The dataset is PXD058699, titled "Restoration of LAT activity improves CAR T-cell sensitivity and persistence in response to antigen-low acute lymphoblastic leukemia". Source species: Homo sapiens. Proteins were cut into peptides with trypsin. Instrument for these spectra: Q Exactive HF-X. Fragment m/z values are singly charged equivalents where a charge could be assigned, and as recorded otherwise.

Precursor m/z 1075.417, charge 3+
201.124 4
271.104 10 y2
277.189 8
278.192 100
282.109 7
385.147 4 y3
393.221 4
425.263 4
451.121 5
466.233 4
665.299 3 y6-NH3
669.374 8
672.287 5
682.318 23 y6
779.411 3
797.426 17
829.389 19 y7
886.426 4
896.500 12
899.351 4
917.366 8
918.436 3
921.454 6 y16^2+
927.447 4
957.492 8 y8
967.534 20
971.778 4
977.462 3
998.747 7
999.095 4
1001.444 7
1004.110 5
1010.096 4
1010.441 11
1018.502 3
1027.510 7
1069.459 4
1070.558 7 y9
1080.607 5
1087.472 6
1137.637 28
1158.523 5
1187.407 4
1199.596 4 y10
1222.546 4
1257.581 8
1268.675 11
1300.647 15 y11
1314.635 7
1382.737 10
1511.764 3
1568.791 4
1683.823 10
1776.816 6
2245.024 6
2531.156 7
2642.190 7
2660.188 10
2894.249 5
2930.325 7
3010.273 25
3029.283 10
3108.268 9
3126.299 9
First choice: DTYS[Phospho]DRS[Phospho]GSSS[Phospho]PDSEITELKFPSINHD
Assignment confidence: 5%
Alternatives: DTYS[Phospho]DRSGSS[Phospho]S[Phospho]PDSEITELKFPSINHD (confidence 5%); DT[Phospho]YS[Phospho]DRSGSSS[Phospho]PDSEITELKFPSINHD (confidence 5%); DTYS[Phospho]DRSGS[Phospho]SS[Phospho]PDSEITELKFPSINHD (confidence 5%)
The fragments leave the site open.
Measured neutral mass: 3223.229 Da